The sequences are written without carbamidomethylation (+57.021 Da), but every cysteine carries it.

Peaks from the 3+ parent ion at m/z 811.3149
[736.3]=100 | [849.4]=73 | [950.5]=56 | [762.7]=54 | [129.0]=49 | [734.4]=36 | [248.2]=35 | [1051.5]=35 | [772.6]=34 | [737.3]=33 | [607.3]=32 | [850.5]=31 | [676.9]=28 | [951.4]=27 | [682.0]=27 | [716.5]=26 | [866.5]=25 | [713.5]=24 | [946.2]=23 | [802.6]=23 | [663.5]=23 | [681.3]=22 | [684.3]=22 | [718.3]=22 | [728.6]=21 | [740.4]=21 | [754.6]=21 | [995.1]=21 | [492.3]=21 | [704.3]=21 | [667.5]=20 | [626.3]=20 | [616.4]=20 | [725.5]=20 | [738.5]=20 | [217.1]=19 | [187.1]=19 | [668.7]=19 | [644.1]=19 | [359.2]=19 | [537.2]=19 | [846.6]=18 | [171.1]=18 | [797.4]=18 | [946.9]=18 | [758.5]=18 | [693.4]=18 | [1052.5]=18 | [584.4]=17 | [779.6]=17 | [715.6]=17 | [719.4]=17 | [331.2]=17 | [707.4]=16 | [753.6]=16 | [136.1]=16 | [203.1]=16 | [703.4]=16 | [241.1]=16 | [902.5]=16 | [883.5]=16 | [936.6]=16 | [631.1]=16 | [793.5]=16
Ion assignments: -
Candidate: none found

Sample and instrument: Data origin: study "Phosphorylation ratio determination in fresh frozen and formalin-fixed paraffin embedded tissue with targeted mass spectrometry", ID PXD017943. The specimen is from Homo sapiens. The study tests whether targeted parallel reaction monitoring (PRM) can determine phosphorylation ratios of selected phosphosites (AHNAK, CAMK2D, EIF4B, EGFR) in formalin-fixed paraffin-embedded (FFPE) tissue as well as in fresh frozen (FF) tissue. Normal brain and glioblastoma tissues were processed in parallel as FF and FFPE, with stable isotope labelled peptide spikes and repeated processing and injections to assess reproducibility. The sample: material: fresh frozen brain tissue; clinical group: normal brain. Acquisition instrument: Orbitrap Fusion Lumos. Fragment m/z values are accurate only to about 0.5.